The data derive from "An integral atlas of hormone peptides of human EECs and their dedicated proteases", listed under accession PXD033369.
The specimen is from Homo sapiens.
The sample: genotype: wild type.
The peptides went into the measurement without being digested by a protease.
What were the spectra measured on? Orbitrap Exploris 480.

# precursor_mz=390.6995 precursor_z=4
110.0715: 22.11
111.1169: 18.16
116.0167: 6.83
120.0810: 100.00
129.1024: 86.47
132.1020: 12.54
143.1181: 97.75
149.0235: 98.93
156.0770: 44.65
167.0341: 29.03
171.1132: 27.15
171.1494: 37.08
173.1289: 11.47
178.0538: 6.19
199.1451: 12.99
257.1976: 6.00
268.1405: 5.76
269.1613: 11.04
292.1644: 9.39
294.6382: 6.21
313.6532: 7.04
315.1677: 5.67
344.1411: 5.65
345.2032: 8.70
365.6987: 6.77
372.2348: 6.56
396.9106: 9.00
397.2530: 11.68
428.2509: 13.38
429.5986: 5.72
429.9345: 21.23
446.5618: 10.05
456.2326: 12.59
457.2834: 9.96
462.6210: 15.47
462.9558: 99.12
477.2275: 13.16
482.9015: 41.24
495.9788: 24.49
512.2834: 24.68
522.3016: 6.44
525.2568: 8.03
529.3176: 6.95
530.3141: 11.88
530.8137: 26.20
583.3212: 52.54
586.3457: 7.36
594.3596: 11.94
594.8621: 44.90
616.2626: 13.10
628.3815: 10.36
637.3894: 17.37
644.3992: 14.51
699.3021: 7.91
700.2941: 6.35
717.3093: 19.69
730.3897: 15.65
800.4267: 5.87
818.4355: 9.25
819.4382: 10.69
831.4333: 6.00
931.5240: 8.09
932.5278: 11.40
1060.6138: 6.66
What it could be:
#1 IQRGGGC[Carbamidomethyl]TFADKIH (prob. 99%)
Chemical formula: C66H106N22O20S; Calculated mass: 1558.7674 Da; Mass error: +0.9 ppm; Share of listed intensity explained: 27%; Protein match: E3 ubiquitin-protein ligase RNF128 (RNF128, Q8TEB7); Location: 120-133; Order taken from the database: Q2-C7
Fragment ions: 110.0715 = imm(H), 120.0810 = imm(F), 156.0770 = y1, 269.1613 = y2, 292.1644 = y5^2, 315.1677 = internal ADK, 365.6987 = y6^2, 397.2530 = y3, 428.2509 = internal ADKI, 482.9015 = y13^3, 512.2834 = y4, 583.3212 = y5, 730.3897 = y6, 831.4333 = y7